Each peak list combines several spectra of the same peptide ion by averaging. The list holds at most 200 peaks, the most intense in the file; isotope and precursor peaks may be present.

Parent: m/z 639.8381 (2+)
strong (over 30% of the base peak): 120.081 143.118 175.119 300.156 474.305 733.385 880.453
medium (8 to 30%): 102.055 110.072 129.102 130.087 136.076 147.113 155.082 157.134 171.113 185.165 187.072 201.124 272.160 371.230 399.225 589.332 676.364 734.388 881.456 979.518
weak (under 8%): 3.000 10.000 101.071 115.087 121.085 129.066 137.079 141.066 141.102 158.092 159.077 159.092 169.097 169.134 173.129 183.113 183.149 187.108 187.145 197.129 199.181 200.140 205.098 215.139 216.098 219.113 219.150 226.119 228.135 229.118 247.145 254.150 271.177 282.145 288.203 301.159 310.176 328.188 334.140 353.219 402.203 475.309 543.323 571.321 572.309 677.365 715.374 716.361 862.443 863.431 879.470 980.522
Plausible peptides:
#1 ADLVFGSN(+0.98)SVLR	very strong, 99%
Modifications: deamidation on N8
Molecular formula: C56H91N15O19
Calculated monoisotopic mass: 1277.6616 Da
Matched intensity: 67%
Protein: Catalase-peroxidase (katG, P13029)
Position in protein: 680-691
Organism: Escherichia coli
Fragment assignments:
880.453: y8
300.156: b3
474.305: y4
733.385: y7
120.081: Imm-F
175.119: y1
881.456: y8 13C
187.072: b2
979.518: y9
589.332: y5
734.388: y7 13C
676.364: y6
272.160: a3
201.124: int. DL-CO
371.230: a4
399.225: b4
716.361: y7-NH3
271.177: y2-NH3
229.118: int. DL
158.092: y1-NH3
219.150: int. VF-CO
301.159: b3 13C
863.431: y8-NH3
475.309: y4 13C
980.522: y9 13C
159.077: a2
187.108: int. SV
862.443: y8-H2O
288.203: y2
571.321: y5-H2O
205.098: int. FG
247.145: int. VF
169.097: int. SV-H2O
572.309: y5-NH3
121.085: Imm-F 13C
328.188: int. DLV
715.374: y7-H2O
677.365: y6 13C
282.145: b3-H2O

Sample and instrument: The biological source of the sample is Escherichia coli. Fragmentation = HCD.